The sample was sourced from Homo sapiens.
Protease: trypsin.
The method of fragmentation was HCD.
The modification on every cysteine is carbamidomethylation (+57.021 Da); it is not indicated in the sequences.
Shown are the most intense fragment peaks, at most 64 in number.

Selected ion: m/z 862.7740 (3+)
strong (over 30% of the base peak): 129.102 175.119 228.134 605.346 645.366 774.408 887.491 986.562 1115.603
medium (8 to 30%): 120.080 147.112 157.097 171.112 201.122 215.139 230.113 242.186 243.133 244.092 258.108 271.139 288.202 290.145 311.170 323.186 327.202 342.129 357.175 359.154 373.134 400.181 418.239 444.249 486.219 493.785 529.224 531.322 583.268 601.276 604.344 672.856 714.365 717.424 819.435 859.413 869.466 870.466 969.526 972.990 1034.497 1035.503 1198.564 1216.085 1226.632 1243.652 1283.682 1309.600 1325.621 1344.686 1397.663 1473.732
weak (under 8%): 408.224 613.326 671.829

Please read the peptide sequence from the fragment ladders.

The neutral mass of the precursor (m/z 862.7740, 3+) is 2585.300 Da.

With water plus a proton (19.018) as the starting point, the y ladder from the C-terminus reads:
y1 175.119: +156.101 = R
y2 290.145: +115.026 = D
y3 418.239: +128.094 = K
y4 531.322: +113.083 = L/I
y5 645.366: +114.044 = N
y6 774.408: +129.042 = E
y7 887.491: +113.083 = L/I
y8 986.562: +99.071 = V
y9 1115.603: +129.041 = E
y10 1243.652: +128.049 = Q
From the last y ion to the intact peptide (MH+): 1342.66 = unidentified residues

The b-ion series, read from the N-terminus, with a start of 1.007 (one proton):
b? 157.097: +156.090 = tentatively R, or G + V, order unknown
b? 271.139: +114.042 = N
b? 400.181: +129.042 = E
b? 529.224: +129.043 = E
b? 869.466: +340.242 = unidentified residues

Between the cleavages of b 869.466 and y 1243.652, by the precursor mass: 474.20 = unidentified residues

Result: <gap 156.090>NEE<gap 340.242><gap 474.20>QEVLENLKDR, incomplete where a mass is shown. I and L are not distinguished.

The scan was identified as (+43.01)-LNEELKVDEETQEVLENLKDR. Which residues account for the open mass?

(+43.01)-L accounts for the 156.090 gap (calc. 156.090).
LKV accounts for the 340.242 gap (calc. 340.247).
DEET accounts for the 474.20 gap (calc. 474.160).
Its calculated mass is 2585.282 Da, and the precursor gives 2585.300.

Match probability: 99%
Fragment annotation: 129.102 -> a1, 157.097 -> b1, 175.119 -> y1, 215.139 -> internal EL-28, 228.134 -> internal NL, 230.113 -> internal TQ, 242.186 -> internal LK, 243.133 -> internal EL, 244.092 -> internal NE, 258.108 -> internal QE, 271.139 -> b2, 290.145 -> y2, 323.186 -> y5^2, 357.175 -> internal QEV, 359.154 -> internal ETQ, 373.134 -> internal NEE, 400.181 -> b3, 418.239 -> y3, 444.249 -> y7^2, 486.219 -> internal NEEL, 493.785 -> y8^2, 529.224 -> b4, 531.322 -> y4, 613.326 -> y10-18^2, 645.366 -> y5, 672.856 -> y11^2, 774.408 -> y6, 859.413 -> y14^2, 869.466 -> b7, 870.466 -> y7-17, 887.491 -> y7, 969.526 -> y8-17, 972.990 -> y16^2, 986.562 -> y8, 1115.603 -> y9, 1226.632 -> y10-17, 1243.652 -> y10, 1325.621 -> b11-18